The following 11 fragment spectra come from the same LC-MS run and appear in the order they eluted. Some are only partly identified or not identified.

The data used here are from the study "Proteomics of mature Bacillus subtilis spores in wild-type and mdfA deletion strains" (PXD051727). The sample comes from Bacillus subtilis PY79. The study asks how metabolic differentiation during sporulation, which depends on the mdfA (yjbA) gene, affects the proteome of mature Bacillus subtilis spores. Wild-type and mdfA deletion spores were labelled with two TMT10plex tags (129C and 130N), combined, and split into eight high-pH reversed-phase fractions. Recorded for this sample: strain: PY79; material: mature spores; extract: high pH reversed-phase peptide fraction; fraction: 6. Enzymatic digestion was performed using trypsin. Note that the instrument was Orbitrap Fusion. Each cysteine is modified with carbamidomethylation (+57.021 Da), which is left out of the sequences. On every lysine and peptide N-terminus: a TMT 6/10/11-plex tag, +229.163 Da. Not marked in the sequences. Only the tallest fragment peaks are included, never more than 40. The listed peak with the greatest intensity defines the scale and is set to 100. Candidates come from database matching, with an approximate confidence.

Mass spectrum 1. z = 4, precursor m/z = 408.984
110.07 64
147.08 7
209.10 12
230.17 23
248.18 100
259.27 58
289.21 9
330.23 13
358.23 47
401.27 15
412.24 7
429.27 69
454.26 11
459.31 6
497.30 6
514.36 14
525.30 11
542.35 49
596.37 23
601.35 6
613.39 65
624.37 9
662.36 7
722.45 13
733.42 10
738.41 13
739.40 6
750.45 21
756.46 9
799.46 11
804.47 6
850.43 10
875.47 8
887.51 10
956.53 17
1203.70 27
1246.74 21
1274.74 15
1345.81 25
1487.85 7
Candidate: unknown

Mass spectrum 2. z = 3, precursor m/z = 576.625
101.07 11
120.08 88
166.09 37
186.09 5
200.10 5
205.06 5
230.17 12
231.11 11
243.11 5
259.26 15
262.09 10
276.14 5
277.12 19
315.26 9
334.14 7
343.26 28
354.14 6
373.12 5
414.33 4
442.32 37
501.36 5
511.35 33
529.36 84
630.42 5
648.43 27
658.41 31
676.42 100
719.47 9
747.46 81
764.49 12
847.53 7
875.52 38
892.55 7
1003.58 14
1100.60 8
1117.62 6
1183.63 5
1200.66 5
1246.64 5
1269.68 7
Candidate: LVSFAEQQMGGGQF
Estimated confidence: good
Intensity explained: 79%
Bonds covered: 6 of 13
Taxon: Bacillus subtilis
Residues the ladder does not order: E6-Q13
Peaks accounted for:
676.42: b4
120.08: imm. F
529.36: b3
747.46: b5
166.09: y1
442.32: b2
511.35: b3-H2O
658.41: b4-H2O
343.26: b1
648.43: a4
277.12: y2-NH3
230.17: tag ion
101.07: imm. Q
719.47: a5
315.26: a1
334.14: y3-NH3
276.14: y2-H2O
501.36: a3
186.09: internal GQ
1246.64: b9-NH3
243.11: internal GGQ
414.33: a2

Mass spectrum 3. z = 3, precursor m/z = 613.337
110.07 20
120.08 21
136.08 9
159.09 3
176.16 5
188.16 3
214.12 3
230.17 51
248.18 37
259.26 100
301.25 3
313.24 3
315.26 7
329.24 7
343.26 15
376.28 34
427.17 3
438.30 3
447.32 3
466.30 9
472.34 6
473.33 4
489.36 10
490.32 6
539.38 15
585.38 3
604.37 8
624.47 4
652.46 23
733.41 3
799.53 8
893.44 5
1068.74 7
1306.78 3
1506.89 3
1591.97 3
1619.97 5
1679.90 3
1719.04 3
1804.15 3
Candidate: unidentified

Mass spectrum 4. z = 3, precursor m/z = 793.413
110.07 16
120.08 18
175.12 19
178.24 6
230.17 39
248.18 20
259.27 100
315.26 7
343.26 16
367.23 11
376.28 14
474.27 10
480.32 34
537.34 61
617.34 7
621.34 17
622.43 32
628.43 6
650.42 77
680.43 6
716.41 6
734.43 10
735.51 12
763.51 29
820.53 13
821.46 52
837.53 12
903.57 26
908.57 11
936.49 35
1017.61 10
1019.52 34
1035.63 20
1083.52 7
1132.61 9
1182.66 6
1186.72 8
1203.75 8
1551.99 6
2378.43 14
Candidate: HIISFFNEGDCLVLNNTR
Estimated confidence: fair
Peaks accounted for:
230.17: tag ion
480.32: b2
175.12: y1
120.08: imm. F
110.07: imm. H
367.23: b1
617.34: y5
680.43: b4
716.41: y6

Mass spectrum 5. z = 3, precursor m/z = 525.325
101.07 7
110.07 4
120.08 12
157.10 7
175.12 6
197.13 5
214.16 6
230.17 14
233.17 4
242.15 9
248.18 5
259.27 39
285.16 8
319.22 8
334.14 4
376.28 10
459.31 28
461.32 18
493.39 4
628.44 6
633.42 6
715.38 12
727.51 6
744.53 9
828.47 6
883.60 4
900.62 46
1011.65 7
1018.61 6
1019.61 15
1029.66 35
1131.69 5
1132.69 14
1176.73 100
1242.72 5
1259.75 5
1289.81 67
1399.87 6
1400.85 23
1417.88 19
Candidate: none found

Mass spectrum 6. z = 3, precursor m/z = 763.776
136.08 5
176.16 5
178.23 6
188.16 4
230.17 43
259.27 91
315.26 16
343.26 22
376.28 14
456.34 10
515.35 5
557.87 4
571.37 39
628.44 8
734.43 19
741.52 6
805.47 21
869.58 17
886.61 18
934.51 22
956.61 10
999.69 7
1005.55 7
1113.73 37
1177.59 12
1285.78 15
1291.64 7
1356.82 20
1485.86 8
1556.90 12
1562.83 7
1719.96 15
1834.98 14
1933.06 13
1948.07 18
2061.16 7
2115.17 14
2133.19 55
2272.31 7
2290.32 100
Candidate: no reliable match

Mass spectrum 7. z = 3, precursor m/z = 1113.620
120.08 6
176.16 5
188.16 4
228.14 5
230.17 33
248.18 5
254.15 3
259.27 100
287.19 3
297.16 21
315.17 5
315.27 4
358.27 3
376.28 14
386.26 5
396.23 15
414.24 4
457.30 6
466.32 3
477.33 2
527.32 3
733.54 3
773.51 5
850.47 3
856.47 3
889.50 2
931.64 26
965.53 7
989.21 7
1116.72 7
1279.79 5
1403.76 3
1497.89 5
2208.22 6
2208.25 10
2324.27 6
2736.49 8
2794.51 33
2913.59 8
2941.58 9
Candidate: unassigned

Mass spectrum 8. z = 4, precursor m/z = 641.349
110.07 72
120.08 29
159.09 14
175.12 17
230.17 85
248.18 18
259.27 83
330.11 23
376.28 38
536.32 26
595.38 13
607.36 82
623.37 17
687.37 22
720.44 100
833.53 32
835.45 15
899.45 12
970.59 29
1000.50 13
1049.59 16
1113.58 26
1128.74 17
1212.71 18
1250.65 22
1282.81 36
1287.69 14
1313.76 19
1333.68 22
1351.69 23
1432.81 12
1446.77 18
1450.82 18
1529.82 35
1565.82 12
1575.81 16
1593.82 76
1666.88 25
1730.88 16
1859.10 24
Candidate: unknown

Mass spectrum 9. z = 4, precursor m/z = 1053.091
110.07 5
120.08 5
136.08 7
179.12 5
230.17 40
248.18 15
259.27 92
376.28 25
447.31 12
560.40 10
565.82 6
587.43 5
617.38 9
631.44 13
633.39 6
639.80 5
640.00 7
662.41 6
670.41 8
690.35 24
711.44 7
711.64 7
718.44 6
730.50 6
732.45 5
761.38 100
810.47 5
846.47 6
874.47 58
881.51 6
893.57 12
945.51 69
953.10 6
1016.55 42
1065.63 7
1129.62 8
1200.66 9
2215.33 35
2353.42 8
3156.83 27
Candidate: no reliable match

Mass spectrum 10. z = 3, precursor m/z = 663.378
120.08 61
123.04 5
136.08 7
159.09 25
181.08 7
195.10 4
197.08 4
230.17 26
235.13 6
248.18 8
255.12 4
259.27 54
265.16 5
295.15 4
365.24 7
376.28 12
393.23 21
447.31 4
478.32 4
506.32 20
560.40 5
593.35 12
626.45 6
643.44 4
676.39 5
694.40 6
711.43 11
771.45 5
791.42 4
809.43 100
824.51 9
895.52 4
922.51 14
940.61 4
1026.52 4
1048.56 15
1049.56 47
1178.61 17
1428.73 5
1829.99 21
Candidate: no reliable match

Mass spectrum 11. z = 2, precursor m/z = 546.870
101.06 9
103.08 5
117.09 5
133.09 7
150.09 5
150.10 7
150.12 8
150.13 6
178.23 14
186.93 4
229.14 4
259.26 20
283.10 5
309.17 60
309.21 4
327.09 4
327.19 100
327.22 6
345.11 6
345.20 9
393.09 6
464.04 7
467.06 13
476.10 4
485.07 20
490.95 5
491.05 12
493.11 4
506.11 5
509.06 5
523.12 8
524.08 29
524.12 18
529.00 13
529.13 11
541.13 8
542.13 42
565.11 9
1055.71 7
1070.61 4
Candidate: unknown